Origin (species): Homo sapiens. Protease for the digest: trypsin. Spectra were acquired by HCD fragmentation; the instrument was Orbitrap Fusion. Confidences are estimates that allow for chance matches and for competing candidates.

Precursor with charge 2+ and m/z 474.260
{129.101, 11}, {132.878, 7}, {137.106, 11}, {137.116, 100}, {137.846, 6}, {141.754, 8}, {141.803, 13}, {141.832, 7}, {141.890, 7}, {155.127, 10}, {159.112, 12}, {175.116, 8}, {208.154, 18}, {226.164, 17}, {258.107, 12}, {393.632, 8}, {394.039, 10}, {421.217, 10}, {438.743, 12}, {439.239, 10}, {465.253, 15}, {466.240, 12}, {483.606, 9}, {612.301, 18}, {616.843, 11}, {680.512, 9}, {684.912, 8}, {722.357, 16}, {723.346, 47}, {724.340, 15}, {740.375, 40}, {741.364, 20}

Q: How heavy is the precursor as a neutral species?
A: Applying (m/z − 1.00728) × 2 yields 946.505 Da.

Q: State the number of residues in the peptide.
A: 8 amino acid residues.

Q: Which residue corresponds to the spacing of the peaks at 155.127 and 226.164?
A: A gap of 71.037 fits alanine (A), residue mass 71.037.

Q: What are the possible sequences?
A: AK(+8)QEQEAK(+8) (very high)

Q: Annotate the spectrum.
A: 137.116 -> y1-H2O; 155.127 -> y1; 208.154 -> b2; 226.164 -> y2; 438.743 -> y7 2+; 465.253 -> b4; 466.240 -> y4-NH3; 612.301 -> y5; 722.357 -> b6; 723.346 -> y6-NH3; 740.375 -> y6

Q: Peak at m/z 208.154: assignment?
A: At m/z 208.154: b2, corresponding to the first 2 residues (AK), charge 1+.

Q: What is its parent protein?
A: Lupus La protein (SSB, P05455), residues 207 to 214.

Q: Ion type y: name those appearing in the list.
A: y1, y2, y5, y6 and y7.